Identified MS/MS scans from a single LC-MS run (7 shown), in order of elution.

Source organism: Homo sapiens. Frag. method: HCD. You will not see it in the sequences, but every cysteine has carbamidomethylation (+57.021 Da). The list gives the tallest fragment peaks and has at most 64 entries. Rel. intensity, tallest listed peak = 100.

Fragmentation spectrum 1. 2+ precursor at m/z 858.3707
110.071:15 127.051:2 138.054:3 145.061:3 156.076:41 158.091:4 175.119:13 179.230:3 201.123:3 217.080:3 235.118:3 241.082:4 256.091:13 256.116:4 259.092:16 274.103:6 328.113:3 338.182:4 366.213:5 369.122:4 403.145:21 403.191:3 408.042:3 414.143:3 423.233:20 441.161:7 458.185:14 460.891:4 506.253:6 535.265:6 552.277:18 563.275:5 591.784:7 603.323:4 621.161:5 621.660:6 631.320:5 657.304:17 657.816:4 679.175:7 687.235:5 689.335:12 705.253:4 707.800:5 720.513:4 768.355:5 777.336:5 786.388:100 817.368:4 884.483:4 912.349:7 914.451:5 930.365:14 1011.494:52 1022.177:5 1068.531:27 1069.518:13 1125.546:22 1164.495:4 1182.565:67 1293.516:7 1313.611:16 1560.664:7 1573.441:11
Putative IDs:
  GSEEMGGGPGAPHEGPLH - 90%
Share of listed intensity explained: 78%
Cleavages seen: 14 of 17
Protein match: Tumor necrosis factor ligand superfamily member 11 (TNFSF11, O14788)
Fragment annotation: y7+ 786.388, y13+ 1182.565, y10+ 1011.494, y1+ 156.076, y11+ 1068.531, y12+ 1125.546, b4+ 403.145, y4+ 423.233, y5+ 552.277, y14++ 657.304, internal EE 259.092, y14+ 1313.611, imm H 110.071, b11+ 930.365, b3-H2O+ 256.091, y6+ 689.335, b11-H2O+ 912.349, b17+ 1560.664, y13++ 591.784, b14+ 1293.516, y10++ 506.253, b3+ 274.103, internal PHEGPL 631.320, b8-H2O+ 687.235, y9+ 914.451, y12++ 563.275, y16-H2O++ 777.336, y3+ 366.213, b8+ 705.253, internal EE-H2O 241.082, internal PH 235.118, b2+ 145.061, internal SE 217.080, b2-H2O+ 127.051

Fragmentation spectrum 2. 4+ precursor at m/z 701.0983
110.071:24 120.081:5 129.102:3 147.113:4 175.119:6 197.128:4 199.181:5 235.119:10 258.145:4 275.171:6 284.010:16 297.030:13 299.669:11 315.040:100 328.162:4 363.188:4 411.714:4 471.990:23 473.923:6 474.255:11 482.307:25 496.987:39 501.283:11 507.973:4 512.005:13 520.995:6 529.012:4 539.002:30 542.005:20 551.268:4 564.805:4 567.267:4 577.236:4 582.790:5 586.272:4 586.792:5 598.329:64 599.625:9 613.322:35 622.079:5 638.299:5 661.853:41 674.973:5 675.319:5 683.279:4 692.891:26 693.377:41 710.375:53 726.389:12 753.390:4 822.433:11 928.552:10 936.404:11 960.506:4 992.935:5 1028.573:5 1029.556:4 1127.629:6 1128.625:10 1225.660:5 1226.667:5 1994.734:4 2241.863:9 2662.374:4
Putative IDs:
  M[Oxidation]GGGPGAPHEGPLHAPPPPAPHQPPAASR - 90%
Share of listed intensity explained: 35%
Cleavages seen: 10 of 28
Protein match: Tumor necrosis factor ligand superfamily member 11 (TNFSF11, O14788)
Fragment annotation: y6+ 598.329, y14++ 710.375, y13++ 661.853, y12++ 613.322, imm H 110.071, y7+ 726.389, y6++ 299.669, y5+ 501.283, y14+++ M+1 474.255, y14+++ 473.923, y1+ 175.119, y12+ M+1 1226.667, y12+ 1225.660, y22+++ 753.390, y11++ 564.805, y9+ 960.506

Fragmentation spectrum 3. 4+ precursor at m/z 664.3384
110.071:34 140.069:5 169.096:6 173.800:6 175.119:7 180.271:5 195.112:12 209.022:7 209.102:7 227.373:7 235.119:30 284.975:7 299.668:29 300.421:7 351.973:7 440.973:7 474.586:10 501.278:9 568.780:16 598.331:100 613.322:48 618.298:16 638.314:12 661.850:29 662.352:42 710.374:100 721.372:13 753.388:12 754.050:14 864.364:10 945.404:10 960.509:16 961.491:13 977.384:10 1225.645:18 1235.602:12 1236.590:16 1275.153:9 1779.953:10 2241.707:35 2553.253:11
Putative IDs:
  GGGPGAPHEGPLHAPPPPAPHQPPAASR - 90%
Share of listed intensity explained: 68%
Cleavages seen: 8 of 27
Protein match: Tumor necrosis factor ligand superfamily member 11 (TNFSF11, O14788)
Fragment annotation: y6+ 598.331, y14++ 710.374, y12++ 613.322, y13++ M+1 662.352, imm H 110.071, internal PH 235.119, y6++ 299.668, y13++ 661.850, y12+ 1225.645, y9+ 960.509, b14++ 618.298, y22+++ 753.388, internal PP 195.112, b14+ 1235.602, y5+ 501.278, y1+ 175.119, internal HA 209.102, internal AP 169.096

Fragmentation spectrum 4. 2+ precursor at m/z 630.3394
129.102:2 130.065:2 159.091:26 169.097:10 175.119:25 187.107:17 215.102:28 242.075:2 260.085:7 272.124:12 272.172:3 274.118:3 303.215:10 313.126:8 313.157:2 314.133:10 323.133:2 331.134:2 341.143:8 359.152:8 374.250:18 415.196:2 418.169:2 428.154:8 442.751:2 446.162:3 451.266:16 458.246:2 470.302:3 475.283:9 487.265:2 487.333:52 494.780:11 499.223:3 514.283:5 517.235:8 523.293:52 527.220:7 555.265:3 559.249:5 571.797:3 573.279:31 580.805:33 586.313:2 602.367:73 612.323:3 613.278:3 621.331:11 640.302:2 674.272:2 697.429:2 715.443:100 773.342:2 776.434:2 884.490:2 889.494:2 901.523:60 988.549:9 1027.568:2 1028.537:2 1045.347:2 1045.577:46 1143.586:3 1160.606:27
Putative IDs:
  VDGSWLDLAKR - 99%
Share of listed intensity explained: 84%
Cleavages seen: 10 of 10
Protein match: Tumor necrosis factor ligand superfamily member 11 (TNFSF11, O14788)
Fragment annotation: y6+ 715.443, y5+ 602.367, y7+ 901.523, y4+ 487.333, y9++ 523.293, y9+ 1045.577, y10++ 580.805, b2+ 215.102, y10+ 1160.606, imm W 159.091, y1+ 175.119, y3+ 374.250, a2+ 187.107, y7++ 451.266, b3+ 272.124, precursor-H2O++ 621.331, y8++ 494.780, y2+ 303.215, y8+ 988.549, b4-H2O+ 341.143, b4+ 359.152, b5-H2O+ 527.220, internal DGS 260.085, y9-H2O++ 514.283, y10-H2O++ 571.797, internal SW 274.118, y4-NH3+ 470.302, y10-NH3+ 1143.586, b6-H2O+ 640.302, y6-H2O+ 697.429, internal DGS-H2O 242.075, y9-H2O+ 1027.568, y7-NH3+ 884.490, y7-NH3++ 442.751, internal WLD 415.196, b7+ 773.342

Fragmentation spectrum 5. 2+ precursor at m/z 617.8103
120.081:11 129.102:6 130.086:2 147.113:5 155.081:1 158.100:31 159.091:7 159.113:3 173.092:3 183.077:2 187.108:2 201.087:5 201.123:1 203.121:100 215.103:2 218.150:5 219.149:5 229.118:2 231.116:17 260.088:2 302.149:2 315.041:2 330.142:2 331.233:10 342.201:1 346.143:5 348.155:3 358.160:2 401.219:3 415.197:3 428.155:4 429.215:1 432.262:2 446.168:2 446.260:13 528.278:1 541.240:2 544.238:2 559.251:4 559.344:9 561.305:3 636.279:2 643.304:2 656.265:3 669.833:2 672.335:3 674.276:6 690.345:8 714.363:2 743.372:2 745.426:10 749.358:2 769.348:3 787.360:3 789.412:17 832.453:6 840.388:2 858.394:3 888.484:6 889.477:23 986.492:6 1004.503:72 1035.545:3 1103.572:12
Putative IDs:
  MVDGSWLDLAK - 99%
Share of listed intensity explained: 67%
Cleavages seen: 10 of 10
Protein match: Tumor necrosis factor ligand superfamily member 11 (TNFSF11, O14788)
Fragment annotation: a2+ 203.121, y9+ 1004.503, y8+ 889.477, b2+ 231.116, y4+ 446.260, y10+ 1103.572, y6+ 745.426, y3+ 331.233, y5+ 559.344, imm W 159.091, y1-H2O+ 129.102, y9-H2O+ 986.492, y7+ 832.453, y2+ 218.150, y1+ 147.113, b3+ 346.143, internal WLD 415.197, y1-NH3+ 130.086, internal DGSW 446.168, internal VD 215.103, internal LD 229.118, internal VD-CO 187.108, internal DGS 260.088, internal LDL 342.201, y2-NH3+ 201.123, internal WLDL 528.278

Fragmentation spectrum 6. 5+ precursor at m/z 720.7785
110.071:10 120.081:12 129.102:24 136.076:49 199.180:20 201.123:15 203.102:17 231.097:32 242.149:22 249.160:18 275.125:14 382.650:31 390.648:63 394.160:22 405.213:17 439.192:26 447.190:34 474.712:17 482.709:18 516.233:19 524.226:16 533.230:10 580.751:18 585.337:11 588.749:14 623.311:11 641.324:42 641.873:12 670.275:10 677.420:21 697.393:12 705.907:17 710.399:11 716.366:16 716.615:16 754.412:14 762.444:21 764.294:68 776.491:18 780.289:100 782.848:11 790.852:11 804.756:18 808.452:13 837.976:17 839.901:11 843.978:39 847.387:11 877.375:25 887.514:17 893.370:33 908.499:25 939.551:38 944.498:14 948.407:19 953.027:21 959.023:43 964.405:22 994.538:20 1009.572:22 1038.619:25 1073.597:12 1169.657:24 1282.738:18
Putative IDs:
  HHETSGDLATEYLQLMVYVTKTSIKIPSSHTL - 90%
Share of listed intensity explained: 36%
Cleavages seen: 11 of 31
Protein match: Tumor necrosis factor ligand superfamily member 11 (TNFSF11, O14788)
Fragment annotation: b7+ 764.294, imm Y 136.076, y6+ 641.324, b7++ 382.650, b8++ 439.192, y24+++ 908.499, b8+ 877.375, internal TEY 394.160, y18++ 1009.572, y17++ 953.027, b10-H2O++ 516.233, b9+ 948.407, b11-H2O++ 580.751, b9++ 474.712, internal YLQ 405.213, y15++ 837.976, y16++ 887.514, y7+ 754.412, b2+ 275.125, y19++ 1073.597, y6-H2O+ 623.311, b14-H2O++ 782.848, imm H 110.071

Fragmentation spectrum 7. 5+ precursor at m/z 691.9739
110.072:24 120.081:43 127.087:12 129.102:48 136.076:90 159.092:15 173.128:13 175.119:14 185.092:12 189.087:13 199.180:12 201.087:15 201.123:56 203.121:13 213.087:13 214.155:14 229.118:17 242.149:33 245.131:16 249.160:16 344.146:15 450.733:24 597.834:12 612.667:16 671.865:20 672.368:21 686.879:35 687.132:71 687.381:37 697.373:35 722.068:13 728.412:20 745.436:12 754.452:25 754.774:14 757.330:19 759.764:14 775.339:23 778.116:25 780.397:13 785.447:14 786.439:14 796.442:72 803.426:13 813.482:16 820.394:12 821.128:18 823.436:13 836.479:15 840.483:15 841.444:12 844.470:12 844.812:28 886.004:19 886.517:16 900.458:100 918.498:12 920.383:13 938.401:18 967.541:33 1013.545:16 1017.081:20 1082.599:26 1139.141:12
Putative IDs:
  TSGDLATEYLQLMVYVTKTSIKIPSSHTLMK - 90%
Share of listed intensity explained: 35%
Cleavages seen: 11 of 30
Protein match: Tumor necrosis factor ligand superfamily member 11 (TNFSF11, O14788)
Fragment annotation: y8+ 900.458, imm Y 136.076, y1-H2O+ 129.102, y17++ 967.541, y19++ 1082.599, y8++ 450.733, imm H 110.072, b8+ 775.339, y18++ 1017.081, b8-H2O+ 757.330, y16++ 886.004, b9+ 938.401, y9+ 1013.545, y15++ 836.479, y20+++ 759.764, b2+ 189.087, y19+++ 722.068, y20++ 1139.141